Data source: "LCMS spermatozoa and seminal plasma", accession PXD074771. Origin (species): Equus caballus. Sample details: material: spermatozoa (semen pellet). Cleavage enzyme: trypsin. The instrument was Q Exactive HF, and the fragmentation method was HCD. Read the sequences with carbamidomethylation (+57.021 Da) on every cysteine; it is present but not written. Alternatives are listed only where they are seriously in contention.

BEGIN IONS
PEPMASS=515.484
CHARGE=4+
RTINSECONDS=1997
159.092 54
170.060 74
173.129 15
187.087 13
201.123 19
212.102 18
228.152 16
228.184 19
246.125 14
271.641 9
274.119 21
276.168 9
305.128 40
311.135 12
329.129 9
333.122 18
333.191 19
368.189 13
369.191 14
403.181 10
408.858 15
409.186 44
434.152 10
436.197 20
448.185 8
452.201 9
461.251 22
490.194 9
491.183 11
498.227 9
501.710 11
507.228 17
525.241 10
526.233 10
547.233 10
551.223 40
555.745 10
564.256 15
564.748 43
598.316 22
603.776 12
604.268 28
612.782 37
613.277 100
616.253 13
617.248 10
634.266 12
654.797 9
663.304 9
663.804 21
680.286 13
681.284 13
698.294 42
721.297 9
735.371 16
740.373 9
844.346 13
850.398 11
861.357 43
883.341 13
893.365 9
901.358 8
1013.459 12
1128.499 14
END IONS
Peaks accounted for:
y2	333.191
y4	461.251
y5	598.316
y6	735.371
y6^2	368.189
y7	850.398
y8	1013.459
y8^2	507.228
y9	1128.499
y9^2	564.748
y10^2	613.277
y10^3	409.186
y11^2	663.804
b2	201.123
b4	547.233
b5	634.266
y8-H2O^2	498.227
y9-H2O^2	555.745
y10-H2O^2	604.268
y11-H2O^2	654.797
b3-H2O	369.191
b5-H2O	616.253
a2	173.129
internal-SW-CO	246.125
internal-SW	274.119
internal-SWC	434.152
internal-CSVT	448.185
imm W	159.092
Peptide matches:
  ISWCSVTPN(deam)YDHHGAWK 95%
Modifications: deamidation on N9 | Cleavages seen: 12 of 16